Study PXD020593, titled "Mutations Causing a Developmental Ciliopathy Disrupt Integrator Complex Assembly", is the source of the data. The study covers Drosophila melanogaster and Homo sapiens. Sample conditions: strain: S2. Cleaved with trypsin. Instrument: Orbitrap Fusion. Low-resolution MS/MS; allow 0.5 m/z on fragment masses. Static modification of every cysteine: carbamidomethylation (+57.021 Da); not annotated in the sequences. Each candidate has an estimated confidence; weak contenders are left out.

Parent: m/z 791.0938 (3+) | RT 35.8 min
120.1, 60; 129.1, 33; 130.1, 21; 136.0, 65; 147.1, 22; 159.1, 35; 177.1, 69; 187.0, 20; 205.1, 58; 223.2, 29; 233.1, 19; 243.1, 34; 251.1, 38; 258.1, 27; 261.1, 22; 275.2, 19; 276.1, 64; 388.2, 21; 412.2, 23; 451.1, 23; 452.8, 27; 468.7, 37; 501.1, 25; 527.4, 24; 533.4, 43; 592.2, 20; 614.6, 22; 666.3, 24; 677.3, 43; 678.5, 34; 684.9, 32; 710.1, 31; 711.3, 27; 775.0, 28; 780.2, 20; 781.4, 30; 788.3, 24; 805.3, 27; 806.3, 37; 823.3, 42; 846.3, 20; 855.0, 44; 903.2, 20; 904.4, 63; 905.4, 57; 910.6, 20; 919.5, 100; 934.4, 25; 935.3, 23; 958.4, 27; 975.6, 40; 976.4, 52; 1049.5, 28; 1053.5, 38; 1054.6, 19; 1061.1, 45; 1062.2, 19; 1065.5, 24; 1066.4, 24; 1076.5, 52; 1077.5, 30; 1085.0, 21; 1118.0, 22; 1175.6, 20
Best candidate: HLDSTGVILEMVTAPIKDYLR
Certainty: confident, 99%
Formula: C106H175N27O32S; Theoretical neutral mass: 2370.2617 Da; Error: -0.9 ppm; Intensity explained: 35%; Bonds covered: 11 of 20; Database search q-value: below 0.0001; From protein: Anaphase-promoting complex subunit 2 (mr, Q9W1E5); Location: 393-413; Taxon: Drosophila melanogaster; Precursor neutral mass: 2370.260 Da
Ions assigned: 136.0 = imm Y, 223.2 = a2, 233.1 = b2-H2O, 251.1 = b2, 412.2 = b8 2+, 451.1 = y3, 452.8 = y7 2+, 468.7 = b9 2+, 533.4 = b10 2+, 710.1 = b7, 775.0 = y13 2+, 805.3 = b8-H2O, 823.3 = b8, 904.4 = y7, 958.4 = y8-NH3, 975.6 = y8, 1061.1 = y19 2+, 1065.5 = b10, 1076.5 = y9, 1077.5 = y9 M+1, 1118.0 = y20 2+, 1175.6 = y10